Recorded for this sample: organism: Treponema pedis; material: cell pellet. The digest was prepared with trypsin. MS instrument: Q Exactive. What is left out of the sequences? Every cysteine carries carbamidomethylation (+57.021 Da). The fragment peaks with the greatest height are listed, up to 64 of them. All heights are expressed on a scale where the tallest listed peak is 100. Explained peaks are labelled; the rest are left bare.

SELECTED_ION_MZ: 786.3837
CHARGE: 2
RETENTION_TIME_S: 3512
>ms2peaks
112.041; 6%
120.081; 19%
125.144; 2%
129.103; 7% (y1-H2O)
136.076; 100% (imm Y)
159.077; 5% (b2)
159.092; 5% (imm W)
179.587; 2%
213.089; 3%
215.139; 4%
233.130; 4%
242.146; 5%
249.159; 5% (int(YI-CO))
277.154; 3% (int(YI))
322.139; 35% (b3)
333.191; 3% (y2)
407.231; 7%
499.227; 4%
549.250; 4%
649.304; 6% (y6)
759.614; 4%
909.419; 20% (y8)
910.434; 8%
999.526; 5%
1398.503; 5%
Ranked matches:
- TGYIIDPYGGMAWK - highly likely
Calculated mass: 1570.7490 Da | Precursor error: +2.4 ppm | Cleavages seen: 5 of 13 | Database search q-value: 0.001 | Protein: Threonine synthase (TPE_1801, S5ZVG2) | Location: 377-390 | Observed mass: 1570.753 Da | Residues the ladder does not order: T1-G2, I4-D6, P7-Y8, G9-A12, W13-K14